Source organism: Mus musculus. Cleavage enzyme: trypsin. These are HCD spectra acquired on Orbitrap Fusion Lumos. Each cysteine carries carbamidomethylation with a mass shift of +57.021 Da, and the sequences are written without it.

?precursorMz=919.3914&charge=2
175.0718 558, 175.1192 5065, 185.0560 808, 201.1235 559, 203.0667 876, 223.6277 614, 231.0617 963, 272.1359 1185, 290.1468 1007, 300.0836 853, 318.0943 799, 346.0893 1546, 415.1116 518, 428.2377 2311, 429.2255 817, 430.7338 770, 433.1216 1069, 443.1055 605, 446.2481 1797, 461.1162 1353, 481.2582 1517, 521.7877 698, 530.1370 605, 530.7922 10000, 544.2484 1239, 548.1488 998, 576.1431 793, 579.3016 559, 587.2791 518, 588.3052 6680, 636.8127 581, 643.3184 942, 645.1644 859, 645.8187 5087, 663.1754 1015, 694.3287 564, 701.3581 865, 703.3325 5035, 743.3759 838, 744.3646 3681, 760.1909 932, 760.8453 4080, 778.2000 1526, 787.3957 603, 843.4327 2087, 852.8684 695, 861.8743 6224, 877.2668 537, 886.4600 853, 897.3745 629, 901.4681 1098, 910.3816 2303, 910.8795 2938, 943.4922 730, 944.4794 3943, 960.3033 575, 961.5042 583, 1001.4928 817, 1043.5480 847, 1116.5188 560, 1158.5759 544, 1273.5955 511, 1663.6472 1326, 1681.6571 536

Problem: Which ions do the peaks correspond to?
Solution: 175.1192: y1 +R, 290.1468: y2 +D, 446.2481: y3 +R, 961.5042: y8, 481.2582: y8^2, 530.7922: y9^2 +V, 588.3052: y10^2 +D, 645.8187: y11^2 +D, 703.3325: y12^2 +D, 760.8453: y13^2 +D, 861.8743: y15^2 +SD, 203.0667: b2 +DS, 318.0943: b3 +D, 433.1216: b4 +D, 548.1488: b5 +D, 663.1754: b6 +D, 778.2000: b7 +D, 877.2668: b8 +V, 1663.6472: b15, 272.1359: y2-18, 428.2377: y3-18, 429.2255: y3-17, 544.2484: y4-17, 643.3184: y5-17, 743.3759: y6-18, 744.3646: y6-17, 843.4327: y7-17, 943.4922: y8-18, 944.4794: y8-17, 1043.5480: y9-17, 521.7877: y9-18^2, 1158.5759: y10-17, 579.3016: y10-18^2, 1273.5955: y11-17, 636.8127: y11-18^2, 694.3287: y12-18^2, 852.8684: y15-18^2, 185.0560: b2-18, 300.0836: b3-18, 415.1116: b4-18, 530.1370: b5-18, 645.1644: b6-18, 760.1909: b7-18, 960.3033: b9-18, 175.0718: a2, 910.3816: precursor-18^2, 910.8795: precursor-17^2, 201.1235: internal VT, 231.0617: internal DD, 346.0893: internal DDD, 461.1162: internal DDDD

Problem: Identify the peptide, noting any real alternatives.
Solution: DSDDDDDVTVTVDRDR, very high, 99%

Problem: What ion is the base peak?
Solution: At m/z 530.7922 the ion is y9^2, which denotes the last 9 residues (VTVTVDRDR), charge 2+.

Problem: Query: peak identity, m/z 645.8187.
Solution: m/z 645.8187 represents y11^2, namely the last 11 residues (DDVTVTVDRDR), charge 2+.

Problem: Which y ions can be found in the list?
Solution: y1, y2, y3, y8, y9, y10, y11, y12, y13 and y15.